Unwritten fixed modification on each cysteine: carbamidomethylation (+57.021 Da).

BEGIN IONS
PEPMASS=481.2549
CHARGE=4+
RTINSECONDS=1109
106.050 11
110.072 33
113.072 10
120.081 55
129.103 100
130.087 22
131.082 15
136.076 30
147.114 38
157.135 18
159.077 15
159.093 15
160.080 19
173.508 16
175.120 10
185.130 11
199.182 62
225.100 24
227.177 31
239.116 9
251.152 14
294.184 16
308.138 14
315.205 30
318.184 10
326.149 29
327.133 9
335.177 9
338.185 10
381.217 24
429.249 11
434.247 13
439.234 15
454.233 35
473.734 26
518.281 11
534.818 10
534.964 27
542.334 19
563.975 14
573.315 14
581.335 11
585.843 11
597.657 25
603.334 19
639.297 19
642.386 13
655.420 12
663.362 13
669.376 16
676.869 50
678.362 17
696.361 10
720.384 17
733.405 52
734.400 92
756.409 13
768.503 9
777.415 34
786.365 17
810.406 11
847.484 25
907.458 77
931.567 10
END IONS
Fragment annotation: y1 (147.114) | y2 (294.184) | y3 (381.217) | y5 (581.335) | y6 (696.361) | y7 (810.406) | y8 (907.458) | y8^2 (454.233) | y9^2 (518.281) | y11^2 (603.334) | y12^2 (676.869) | y13^2 (733.405) | y14^3 (534.964) | y15^3 (563.975) | y16^3 (597.657) | y1-H2O (129.103) | y1-NH3 (130.087) | internal TSH-H2O (308.138) | internal LFG (318.184) | internal TSH (326.149) | internal PND (327.133) | internal SHL (338.185) | internal TSHL (439.234) | Imm-H (110.072) | Imm-F (120.081)
Plausible peptides: {"MTSHLFGLKPNDTVSFK": "high"}
Modifications: none
Chemical formula: C87H136N22O25S
Monoisotopic mass: 1920.9768 Da
Backbone bonds with an ion: 14 of 16
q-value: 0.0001
Source protein: NADH-cytochrome b5 reductase 2 (MCR1, P36060)
Protein's organism: Saccharomyces cerevisiae
Measured neutral mass: 1920.990 Da

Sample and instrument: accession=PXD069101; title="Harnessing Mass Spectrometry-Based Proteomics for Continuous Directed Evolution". The sample originates from Saccharomyces cerevisiae. Sample details: method: nano C18 LC, Orbitrap Fusion DDA, label-free. Cleaved with trypsin. How were the ions fragmented? By HCD.